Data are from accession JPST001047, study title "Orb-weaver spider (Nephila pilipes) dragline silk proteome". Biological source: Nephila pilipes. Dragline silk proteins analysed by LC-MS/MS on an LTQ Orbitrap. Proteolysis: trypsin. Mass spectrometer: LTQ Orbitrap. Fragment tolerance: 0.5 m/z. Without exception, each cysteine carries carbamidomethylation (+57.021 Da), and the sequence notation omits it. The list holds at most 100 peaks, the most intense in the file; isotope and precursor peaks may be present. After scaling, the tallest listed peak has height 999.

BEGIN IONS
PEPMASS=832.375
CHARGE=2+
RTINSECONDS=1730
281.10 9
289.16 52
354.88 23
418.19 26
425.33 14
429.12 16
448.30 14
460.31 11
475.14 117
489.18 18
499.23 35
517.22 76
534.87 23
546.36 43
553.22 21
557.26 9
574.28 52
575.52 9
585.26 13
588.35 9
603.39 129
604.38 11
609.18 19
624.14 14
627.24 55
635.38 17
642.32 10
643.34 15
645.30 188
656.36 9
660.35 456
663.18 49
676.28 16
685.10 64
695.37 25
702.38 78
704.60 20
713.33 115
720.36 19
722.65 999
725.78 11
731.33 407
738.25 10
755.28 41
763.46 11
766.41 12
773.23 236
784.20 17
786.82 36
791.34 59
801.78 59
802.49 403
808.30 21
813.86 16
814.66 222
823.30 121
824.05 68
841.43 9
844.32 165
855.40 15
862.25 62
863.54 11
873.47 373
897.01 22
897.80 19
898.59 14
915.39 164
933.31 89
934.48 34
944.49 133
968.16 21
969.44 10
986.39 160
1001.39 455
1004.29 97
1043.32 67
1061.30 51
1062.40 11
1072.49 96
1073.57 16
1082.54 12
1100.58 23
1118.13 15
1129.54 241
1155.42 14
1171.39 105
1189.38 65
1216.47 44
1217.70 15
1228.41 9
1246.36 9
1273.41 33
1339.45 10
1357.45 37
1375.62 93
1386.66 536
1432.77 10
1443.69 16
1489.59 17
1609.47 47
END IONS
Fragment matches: 289.16 is y3+ +GGR, 418.19 is y4+ +E, 475.14 is y5+ +G, 546.36 is y6+ +A, 603.39 is y7+ +G, 660.35 is y8+ +G, 731.33 is y9+ +A, 802.49 is y10+ +A, 873.47 is y11+ +A, 944.49 is y12+ +A, 1001.39 is y13+ +G, 1072.49 is y14+ +A, 1129.54 is y15+ +G, 1216.47 is y16+ +S, 1386.66 is y18+ +P[Oxidation]G, 722.65 is y19++ +G, 663.18 is b8+, 791.34 is b10+ +GA, 862.25 is b11+ +A, 933.31 is b12+ +A, 1004.29 is b13+ +A, 1375.62 is b18+, 517.22 is b6-H2O+, 574.28 is b7-H2O+, 645.30 is b8-H2O+, 702.38 is b9-H2O+, 773.23 is b10-H2O+, 844.32 is b11-H2O+, 915.39 is b12-H2O+, 986.39 is b13-H2O+, 1043.32 is b14-H2O+, 1100.58 is b15-H2O+, 1171.39 is b16-H2O+, 1357.45 is b18-H2O+, 713.33 is y9-H2O+ or y19-H2O++, 823.30 is precursor-H2O++, 604.38 is y7+ 13C, 934.48 is b12+ 13C, 1073.57 is y14+ 13C
Proposed sequence: GYGP[Oxidation]GSGAGAAAAGGAGEGGR, 90%
Calculated mass: 1662.7346 Da; Share of listed intensity explained: 82%; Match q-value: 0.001; Protein match: Major ampullate spidroin 3C variant 1 (MaSp3C1, A0A8X6USJ2); Protein's organism: Nephila pilipes